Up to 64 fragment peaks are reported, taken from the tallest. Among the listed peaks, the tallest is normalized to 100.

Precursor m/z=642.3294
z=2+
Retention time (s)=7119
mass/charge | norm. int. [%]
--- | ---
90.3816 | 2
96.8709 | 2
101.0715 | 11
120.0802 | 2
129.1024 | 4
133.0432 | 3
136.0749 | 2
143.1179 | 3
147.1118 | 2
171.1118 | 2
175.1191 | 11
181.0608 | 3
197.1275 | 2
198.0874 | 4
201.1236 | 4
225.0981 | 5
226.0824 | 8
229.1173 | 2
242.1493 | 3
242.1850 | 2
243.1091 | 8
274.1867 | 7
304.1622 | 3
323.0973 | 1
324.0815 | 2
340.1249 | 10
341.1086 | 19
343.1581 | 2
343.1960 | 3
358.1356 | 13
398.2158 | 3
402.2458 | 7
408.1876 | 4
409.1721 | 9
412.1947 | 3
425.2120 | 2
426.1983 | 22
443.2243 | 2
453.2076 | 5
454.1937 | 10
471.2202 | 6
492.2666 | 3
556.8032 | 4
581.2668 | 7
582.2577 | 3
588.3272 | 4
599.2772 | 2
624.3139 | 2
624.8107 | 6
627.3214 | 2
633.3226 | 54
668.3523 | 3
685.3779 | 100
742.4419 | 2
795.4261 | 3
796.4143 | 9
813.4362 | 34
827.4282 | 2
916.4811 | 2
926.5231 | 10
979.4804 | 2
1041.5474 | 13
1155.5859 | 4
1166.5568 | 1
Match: QNDIQPWQVR
Assignment confidence: 99%
Also possible: n/a
Chemical formula: C56H86N18O17
Share of listed intensity explained: 78%
Bond coverage: 9 of 9
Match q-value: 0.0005
Measured neutral mass: 1282.644 Da
Termini: one end was not made by the enzyme
Residues the ladder does not order: none
Assigned peaks: a1 at 101.0715, y1 at 175.1191, internal-DI-CO at 201.1236, b2-H2O at 225.0981, b2-NH3 at 226.0824, internal-DI at 229.1173, internal-IQ at 242.1493, b2 at 243.1091, y2 at 274.1867, b3-H2O at 340.1249, b3-NH3 at 341.1086, internal-NDI at 343.1581, y5++ at 343.1960, b3 at 358.1356, y3 at 402.2458, internal-QPW at 412.1947, a4 at 443.2243, b4-H2O at 453.2076, b4-NH3 at 454.1937, b4 at 471.2202, b5-H2O at 581.2668, b5-NH3 at 582.2577, y4 at 588.3272, b5 at 599.2772, precursor-H2O++ at 633.3226, y5-NH3 at 668.3523, y5 at 685.3779, y6-NH3 at 796.4143, y6 at 813.4362, y7 at 926.5231, y8 at 1041.5474, y9 at 1155.5859

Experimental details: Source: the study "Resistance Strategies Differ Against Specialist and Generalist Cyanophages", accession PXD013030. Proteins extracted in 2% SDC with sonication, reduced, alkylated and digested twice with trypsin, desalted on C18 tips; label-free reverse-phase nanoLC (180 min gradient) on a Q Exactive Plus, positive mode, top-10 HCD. Sample conditions: organism: Synechococcus; treatment: cyanophage infection. Enzyme: trypsin. Which fragmentation method? HCD.